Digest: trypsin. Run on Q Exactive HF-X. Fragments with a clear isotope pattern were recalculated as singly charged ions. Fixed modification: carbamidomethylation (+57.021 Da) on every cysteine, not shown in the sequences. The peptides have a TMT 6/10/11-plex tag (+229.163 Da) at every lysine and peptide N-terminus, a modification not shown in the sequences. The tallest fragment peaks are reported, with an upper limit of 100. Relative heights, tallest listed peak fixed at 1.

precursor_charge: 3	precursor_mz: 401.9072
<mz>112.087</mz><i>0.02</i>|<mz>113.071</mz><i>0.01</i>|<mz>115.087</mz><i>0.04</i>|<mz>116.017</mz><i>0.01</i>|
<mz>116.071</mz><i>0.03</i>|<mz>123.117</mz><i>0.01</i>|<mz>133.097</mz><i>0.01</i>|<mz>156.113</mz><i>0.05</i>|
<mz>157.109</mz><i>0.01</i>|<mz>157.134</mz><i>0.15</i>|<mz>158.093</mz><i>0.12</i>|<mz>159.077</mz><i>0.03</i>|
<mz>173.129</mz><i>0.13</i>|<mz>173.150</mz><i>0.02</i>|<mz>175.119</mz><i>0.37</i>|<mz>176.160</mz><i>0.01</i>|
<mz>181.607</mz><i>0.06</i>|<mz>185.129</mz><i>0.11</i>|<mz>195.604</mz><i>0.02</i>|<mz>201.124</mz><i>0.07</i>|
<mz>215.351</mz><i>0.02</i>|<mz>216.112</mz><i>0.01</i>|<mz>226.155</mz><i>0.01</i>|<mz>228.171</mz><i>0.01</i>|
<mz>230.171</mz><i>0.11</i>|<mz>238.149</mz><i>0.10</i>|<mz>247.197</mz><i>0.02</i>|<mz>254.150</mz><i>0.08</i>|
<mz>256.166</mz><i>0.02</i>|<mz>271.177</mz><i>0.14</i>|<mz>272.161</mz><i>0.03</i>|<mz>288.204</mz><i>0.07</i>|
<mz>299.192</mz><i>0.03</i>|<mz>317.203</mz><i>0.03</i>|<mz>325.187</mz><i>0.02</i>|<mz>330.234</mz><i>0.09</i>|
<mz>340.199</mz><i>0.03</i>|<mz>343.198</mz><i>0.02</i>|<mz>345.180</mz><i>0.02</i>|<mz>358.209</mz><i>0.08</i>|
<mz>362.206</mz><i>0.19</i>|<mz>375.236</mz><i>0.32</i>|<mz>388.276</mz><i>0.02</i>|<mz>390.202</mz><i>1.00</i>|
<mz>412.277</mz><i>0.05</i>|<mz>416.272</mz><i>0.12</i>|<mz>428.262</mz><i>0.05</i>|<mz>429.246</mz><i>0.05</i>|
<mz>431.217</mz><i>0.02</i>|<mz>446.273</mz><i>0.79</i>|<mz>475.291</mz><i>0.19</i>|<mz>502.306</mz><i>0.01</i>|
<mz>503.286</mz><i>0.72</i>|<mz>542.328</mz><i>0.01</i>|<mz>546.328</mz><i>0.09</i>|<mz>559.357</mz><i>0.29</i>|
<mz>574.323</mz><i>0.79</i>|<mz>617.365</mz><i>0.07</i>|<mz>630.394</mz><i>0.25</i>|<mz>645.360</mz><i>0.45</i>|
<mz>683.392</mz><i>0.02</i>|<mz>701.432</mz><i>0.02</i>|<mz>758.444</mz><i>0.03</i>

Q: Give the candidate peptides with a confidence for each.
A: CLAALASLR
Estimated probability: 0.99

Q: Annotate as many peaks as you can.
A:
ion	m/z
b1+	390.202
b3+	574.323
y4+	446.273
b2+	503.286
b4+	645.360
y1+	175.119
y3+	375.236
y5+	559.357
y6+	630.394
a1+	362.206
a2+	475.291
LA-CO internal	157.134
y2-NH3+	271.177
SL-CO internal	173.129
y1-NH3+	158.093
LA internal	185.129
cleaved tag	230.171
a3+	546.328
LAS-H2O internal	254.150
y3-NH3+	358.209
y2+	288.204
a4+	617.365
SL internal	201.124
y4-H2O+	428.262
y4-NH3+	429.246
LAS internal	272.161
AS internal	159.077
b5+	758.444
immonium R-NH3	112.087
LAA internal	256.166
y7+	701.432
ALAS internal	343.198
y5-NH3+	542.328
y1-H2O+	157.109

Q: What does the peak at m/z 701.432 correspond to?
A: mz=701.432; ion=y7+; description=the last 7 residues (AALASLR), charge 1+

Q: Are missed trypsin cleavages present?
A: Count: 0.